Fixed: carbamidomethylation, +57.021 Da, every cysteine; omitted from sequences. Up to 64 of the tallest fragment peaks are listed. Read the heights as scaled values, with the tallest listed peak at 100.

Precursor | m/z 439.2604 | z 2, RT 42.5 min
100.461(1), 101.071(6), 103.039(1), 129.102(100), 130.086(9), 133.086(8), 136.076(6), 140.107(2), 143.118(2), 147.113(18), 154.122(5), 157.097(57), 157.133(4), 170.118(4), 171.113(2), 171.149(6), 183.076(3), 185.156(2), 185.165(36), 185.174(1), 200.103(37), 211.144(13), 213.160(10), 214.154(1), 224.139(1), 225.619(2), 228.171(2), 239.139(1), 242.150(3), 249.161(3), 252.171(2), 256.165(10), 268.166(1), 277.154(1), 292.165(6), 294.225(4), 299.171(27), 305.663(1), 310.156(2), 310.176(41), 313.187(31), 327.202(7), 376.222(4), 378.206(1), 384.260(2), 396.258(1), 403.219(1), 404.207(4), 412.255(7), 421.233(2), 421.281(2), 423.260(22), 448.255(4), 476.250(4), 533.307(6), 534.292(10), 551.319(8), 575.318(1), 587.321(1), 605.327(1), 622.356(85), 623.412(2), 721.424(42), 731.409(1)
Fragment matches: 147.113 is y1 +K | 310.176 is y2 +Y | 423.260 is y3 +L | 551.319 is y4 +Q | 622.356 is y5 +A | 721.424 is y6 +V | 157.097 is b1 +(+43.01)-L | 256.165 is b2 +V | 327.202 is b3 +A | 731.409 is b6 +QLY | 130.086 is y1-NH3 | 292.165 is y2-H2O | 533.307 is y4-H2O | 534.292 is y4-NH3 | 605.327 is y5-NH3 | 129.102 is a1 | 228.171 is a2 | 143.118 is VA-CO internal | 171.113 is VA internal | 200.103 is AQ internal | 214.154 is QL-CO internal | 242.150 is QL internal | 249.161 is LY-CO internal | 277.154 is LY internal | 299.171 is VAQ internal | 313.187 is AQL internal | 412.255 is VAQL internal | 476.250 is AQLY internal | 101.071 is immonium Q | 136.076 is immonium Y
Peptide call: (+43.01)-LVAQLYK (90%)
Calculated monoisotopic mass: 876.5069 Da; Precursor error: -0.7 ppm; Explained intensity: 80%; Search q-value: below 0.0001; Protein's organism: Mus musculus; Observed mass: 876.506 Da; Order not fixed by the main ion series: none

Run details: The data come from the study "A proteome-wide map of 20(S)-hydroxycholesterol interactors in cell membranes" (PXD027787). Sample organism: Mus musculus. Recorded for this sample: strain: NIH3T3; material: cell lysate; extract: biotinylated 20(S)-hydroxycholesterol probe pulldown. The sample was digested using trypsin. Ions fragmented via HCD.